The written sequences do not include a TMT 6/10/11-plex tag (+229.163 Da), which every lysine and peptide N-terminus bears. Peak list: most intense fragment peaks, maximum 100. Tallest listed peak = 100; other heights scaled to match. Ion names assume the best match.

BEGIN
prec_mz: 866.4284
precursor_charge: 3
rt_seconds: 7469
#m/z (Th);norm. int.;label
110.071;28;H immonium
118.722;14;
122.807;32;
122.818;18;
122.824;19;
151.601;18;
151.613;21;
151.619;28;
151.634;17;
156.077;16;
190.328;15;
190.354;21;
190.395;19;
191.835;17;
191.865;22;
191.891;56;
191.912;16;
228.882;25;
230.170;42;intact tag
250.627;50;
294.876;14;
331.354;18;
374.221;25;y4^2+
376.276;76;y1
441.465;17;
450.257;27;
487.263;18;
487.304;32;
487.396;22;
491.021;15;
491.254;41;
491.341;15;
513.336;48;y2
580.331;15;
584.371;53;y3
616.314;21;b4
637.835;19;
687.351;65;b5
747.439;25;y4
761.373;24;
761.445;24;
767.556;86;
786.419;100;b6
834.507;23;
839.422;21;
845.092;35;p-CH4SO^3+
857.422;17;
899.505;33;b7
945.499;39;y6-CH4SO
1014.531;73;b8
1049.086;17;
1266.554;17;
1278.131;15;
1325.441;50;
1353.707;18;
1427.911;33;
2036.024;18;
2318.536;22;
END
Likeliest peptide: ADEAAVIDMNDTLM[+15.9949]DYAHK
How sure: moderate
Alternatives: ADEAAVIDM[+15.9949]NDTLMDYAHK (very low)
These differ only in where the modification sits.

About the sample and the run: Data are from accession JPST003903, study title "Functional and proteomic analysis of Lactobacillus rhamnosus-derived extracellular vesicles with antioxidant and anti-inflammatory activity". Organism(s): Lacticaseibacillus rhamnosus. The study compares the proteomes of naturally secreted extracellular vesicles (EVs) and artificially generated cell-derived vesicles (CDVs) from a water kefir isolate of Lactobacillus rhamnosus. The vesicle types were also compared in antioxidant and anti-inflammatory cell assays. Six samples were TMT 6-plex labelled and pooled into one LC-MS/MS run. Enzymatic digestion was performed using trypsin. Fragmentation | HCD.